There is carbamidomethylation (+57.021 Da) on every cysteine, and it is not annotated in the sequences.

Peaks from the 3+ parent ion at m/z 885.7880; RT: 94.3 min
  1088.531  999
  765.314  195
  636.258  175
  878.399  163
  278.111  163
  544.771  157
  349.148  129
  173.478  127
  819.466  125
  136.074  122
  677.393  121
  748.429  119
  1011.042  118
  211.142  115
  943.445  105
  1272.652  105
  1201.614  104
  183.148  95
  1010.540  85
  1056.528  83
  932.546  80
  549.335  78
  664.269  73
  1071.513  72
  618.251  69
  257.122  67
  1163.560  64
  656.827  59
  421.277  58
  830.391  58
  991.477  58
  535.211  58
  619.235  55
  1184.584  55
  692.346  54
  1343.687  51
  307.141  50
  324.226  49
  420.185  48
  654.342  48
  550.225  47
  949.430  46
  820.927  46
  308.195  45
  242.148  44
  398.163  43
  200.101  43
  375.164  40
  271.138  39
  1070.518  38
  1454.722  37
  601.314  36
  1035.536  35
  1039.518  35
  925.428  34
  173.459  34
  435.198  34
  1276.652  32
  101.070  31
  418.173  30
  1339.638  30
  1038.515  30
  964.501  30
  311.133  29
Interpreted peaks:
101.070	Q immonium
136.074	Y immonium
183.148	internal-PL-CO
200.101	internal-QA
211.142	internal-PL
242.148	internal-LQ
257.122	internal-QQ
271.138	internal-QAA
278.111	b2
307.141	y2
308.195	internal-PPL
324.226	internal-PLL
349.148	b3
418.173	y3-NH3
420.185	b4
421.277	internal-PPLL
435.198	y3
535.211	b5
544.771	y9^2
549.335	internal-PPLLQ
550.225	y4
601.314	y10^2
618.251	b6-H2O
619.235	b6-NH3
636.258	b6
654.342	internal-PLLTND
664.269	y5
677.393	internal-PPLLQQ
765.314	y6
878.399	y7
925.428	b9-H2O
943.445	b9
991.477	y8
1010.540	y18^2
1011.042	y18^2 M+1
1038.515	b10-H2O
1039.518	b10-H2O M+1
1056.528	b10
1070.518	y9-H2O
1071.513	y9-NH3
1088.531	y9
1184.584	b11
1201.614	y10
1272.652	y11
1343.687	y12
1454.722	b14
Candidate: YNAADTPPLLQQAALPLLTNDQCK [99%]
PTMs: only the fixed ones | Theoretical neutral mass: 2654.3374 Da | Residues the ladder does not order: Y1-N2, P7-L9, C23-K24

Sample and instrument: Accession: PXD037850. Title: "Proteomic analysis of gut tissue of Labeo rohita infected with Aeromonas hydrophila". The sample originates from Labeo rohita. The sample: material: intestine tissue; treatment: vehicle (PBS injection); time: 48 hours post infection. The digest was prepared with trypsin. Run on Orbitrap Fusion, fragmented with HCD.